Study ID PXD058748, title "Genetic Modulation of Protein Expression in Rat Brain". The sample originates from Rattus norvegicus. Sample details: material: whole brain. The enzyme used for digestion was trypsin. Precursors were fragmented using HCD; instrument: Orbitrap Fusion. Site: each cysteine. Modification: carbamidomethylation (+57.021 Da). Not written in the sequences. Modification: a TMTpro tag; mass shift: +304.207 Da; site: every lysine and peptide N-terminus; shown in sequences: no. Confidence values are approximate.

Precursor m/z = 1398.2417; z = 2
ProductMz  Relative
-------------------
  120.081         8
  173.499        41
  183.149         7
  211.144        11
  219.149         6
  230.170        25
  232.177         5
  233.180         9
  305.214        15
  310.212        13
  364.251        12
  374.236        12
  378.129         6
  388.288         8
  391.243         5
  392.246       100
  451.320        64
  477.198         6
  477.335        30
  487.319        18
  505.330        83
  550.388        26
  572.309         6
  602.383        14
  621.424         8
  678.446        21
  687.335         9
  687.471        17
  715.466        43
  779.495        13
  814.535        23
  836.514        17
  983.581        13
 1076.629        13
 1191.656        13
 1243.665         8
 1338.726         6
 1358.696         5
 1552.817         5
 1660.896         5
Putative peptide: SLPIVFDDFVDMEFGTGAVK
Chance of being right: 99%
Modified residues: only the fixed ones
Elemental formula: C117[13C]14H201N23[15N]4O37S
Error: -2.1 ppm
Matched intensity: 85%
Cleavages seen: 17 of 19
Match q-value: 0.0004
Measured neutral mass: 2794.469 Da
Residues the ladder does not order: F6-D7, M12-E13
Peak assignments: y1+ (451.320); y2+ (550.388); y3+ (621.424); y4+ (678.446); y5+ (779.495); y6+ (836.514); y7+ (983.581); y9+ (1243.665); y10+ (1358.696); b1+ (392.246); b2+ (505.330); b3+ (602.383); b4+ (715.466); b5+ (814.535); b7+ (1076.629); b8+ (1191.656); b9+ (1338.726); b11+ (1552.817); b2-H2O+ (487.319); a1+ (364.251); a2+ (477.335); a4+ (687.471); internal LP-CO (183.149); internal LP (211.144); internal PIV (310.212); internal FDD (378.129); internal VFDD (477.198); internal PIVFD (572.309); internal PIVFDD (687.335); immonium F (120.081); cleaved tag (305.214)